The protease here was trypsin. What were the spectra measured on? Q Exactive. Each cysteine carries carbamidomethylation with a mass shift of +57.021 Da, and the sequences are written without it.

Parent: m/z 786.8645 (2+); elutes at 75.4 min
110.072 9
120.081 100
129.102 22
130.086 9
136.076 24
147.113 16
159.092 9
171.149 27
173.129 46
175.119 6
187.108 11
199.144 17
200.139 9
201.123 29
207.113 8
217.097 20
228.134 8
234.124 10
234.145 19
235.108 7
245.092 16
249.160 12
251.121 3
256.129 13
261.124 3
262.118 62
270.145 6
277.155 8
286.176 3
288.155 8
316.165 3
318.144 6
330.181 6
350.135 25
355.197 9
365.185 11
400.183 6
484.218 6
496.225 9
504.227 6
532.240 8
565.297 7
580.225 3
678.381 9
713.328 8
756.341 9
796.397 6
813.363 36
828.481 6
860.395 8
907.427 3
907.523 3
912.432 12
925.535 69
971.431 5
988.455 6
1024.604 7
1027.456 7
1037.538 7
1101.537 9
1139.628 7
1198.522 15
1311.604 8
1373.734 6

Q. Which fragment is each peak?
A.
ion	m/z
imm F	120.081
y1-H2O+	129.102
y1-NH3+	130.086
imm Y	136.076
y1+	147.113
internal NL-CO	200.139
internal NL	228.134
a2+	234.124
y2+	234.145
b2-NH3+	245.092
internal PY	261.124
b2+	262.118
internal GPY	318.144
y3+	365.185
internal LGND	400.183
y4+	496.225
y13++	713.328
y6+	756.341
y7+	813.363
y8+	912.432
y9+	1027.456
y11+	1198.522
y12+	1311.604

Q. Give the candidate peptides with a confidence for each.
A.
  FNLGNDVGPYMMSK, almost certain, 99%

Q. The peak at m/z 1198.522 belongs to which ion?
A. m/z 1198.522, ion y11+, the last 11 residues (GNDVGPYMMSK), charge 1+.

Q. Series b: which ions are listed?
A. b2.

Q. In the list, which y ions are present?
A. y1, y2, y3, y4, y6, y7, y8, y9, y11, y12 and y13.

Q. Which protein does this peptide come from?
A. LINE-1 retrotransposable element ORF2 protein (AK812_SmicGene37652, A0A1Q9CFQ6, Symbiodinium microadriaticum), residues 2481 to 2494; it is shared, with other genes numbering 3.